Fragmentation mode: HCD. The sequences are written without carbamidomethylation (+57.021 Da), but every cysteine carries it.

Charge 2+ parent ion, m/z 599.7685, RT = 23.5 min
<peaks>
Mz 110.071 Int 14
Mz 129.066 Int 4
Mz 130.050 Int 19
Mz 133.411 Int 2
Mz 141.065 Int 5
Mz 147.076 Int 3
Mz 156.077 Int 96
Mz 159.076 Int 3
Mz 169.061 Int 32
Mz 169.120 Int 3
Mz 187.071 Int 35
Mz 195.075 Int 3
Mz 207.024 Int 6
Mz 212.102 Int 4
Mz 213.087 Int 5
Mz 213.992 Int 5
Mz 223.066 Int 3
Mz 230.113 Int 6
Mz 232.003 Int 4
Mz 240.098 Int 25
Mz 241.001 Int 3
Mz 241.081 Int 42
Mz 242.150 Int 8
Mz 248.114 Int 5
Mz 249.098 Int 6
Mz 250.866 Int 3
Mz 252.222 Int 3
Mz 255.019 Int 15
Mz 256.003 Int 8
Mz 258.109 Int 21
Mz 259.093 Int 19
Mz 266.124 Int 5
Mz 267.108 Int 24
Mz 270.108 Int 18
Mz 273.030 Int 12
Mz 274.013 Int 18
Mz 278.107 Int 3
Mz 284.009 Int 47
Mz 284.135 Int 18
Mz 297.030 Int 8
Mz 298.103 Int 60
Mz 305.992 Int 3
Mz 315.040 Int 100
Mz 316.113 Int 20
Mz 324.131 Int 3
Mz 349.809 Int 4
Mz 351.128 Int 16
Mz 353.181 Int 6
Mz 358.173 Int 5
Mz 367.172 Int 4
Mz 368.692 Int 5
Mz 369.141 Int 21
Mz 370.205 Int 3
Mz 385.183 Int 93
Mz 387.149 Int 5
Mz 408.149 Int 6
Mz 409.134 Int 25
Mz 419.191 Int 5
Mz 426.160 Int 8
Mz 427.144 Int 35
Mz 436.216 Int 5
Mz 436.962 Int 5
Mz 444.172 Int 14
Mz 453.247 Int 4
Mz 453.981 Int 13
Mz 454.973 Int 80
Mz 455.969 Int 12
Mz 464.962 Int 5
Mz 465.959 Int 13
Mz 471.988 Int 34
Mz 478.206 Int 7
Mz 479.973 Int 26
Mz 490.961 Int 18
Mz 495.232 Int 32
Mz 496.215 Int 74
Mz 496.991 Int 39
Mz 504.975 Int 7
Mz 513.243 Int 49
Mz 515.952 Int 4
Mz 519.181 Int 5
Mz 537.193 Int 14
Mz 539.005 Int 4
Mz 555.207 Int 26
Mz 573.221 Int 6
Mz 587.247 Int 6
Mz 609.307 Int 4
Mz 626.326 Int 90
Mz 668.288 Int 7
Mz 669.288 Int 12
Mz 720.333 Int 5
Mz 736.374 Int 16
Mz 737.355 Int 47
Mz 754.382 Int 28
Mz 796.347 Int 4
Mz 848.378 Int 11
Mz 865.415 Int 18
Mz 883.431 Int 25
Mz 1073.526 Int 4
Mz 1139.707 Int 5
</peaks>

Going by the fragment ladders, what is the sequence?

The precursor's neutral mass is 1197.522 Da, given m/z 599.7685 and charge 2+.

y series, C-terminal residue first, counted from water plus a proton (19.018):
y1 156.077: +137.059 = H
y2 284.135: +128.058 = Q
y3 385.183: +101.048 = T
y4 513.243: +128.060 = Q
y5 626.326: +113.083 = L/I
y6 754.382: +128.056 = Q
y7 883.431: +129.049 = E
What is left from the last y ion to MH+: 315.10 = a stretch that the mass alone does not identify

b series, reading in from the N-terminus, initial value a proton (1.007):
b ion 187.071: +186.064 = a mass that would fit W, or A + D, or E + G
b ion 316.113: +129.042 = E
b ion 573.221: +257.108 = a mass that would fit A + W, or E + Q

Reading, N- to C-terminus: [gap 186.064]EEQLQTQH (unresolved stretches are given as masses). Read L as L or I.

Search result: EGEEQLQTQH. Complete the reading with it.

Gap 186.064 -> EG (186.064)
Calculated mass 1197.526 Da; observed 1197.522 Da.

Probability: 0.99
Interpreted peaks:
156.077 y1
284.135 y2
385.183 y3
513.243 y4
626.326 y5
754.382 y6
883.431 y7
187.071 b2
316.113 b3
573.221 b5
266.124 y2-H2O
267.108 y2-NH3
367.172 y3-H2O
495.232 y4-H2O
496.215 y4-NH3
736.374 y6-H2O
737.355 y6-NH3
368.692 y6-H2O++
865.415 y7-H2O
169.061 b2-H2O
298.103 b3-H2O
427.144 b4-H2O
555.207 b5-H2O
668.288 b6-H2O
796.347 b7-H2O
159.076 a2
212.102 internal QT-H2O
230.113 internal QT
240.098 internal EQ-H2O
241.081 internal EE-H2O
242.150 internal QL
258.109 internal EQ
259.093 internal EE
358.173 internal QTQ
369.141 internal EEQ-H2O
387.149 internal EEQ
444.172 internal GEEQ
110.071 immonium H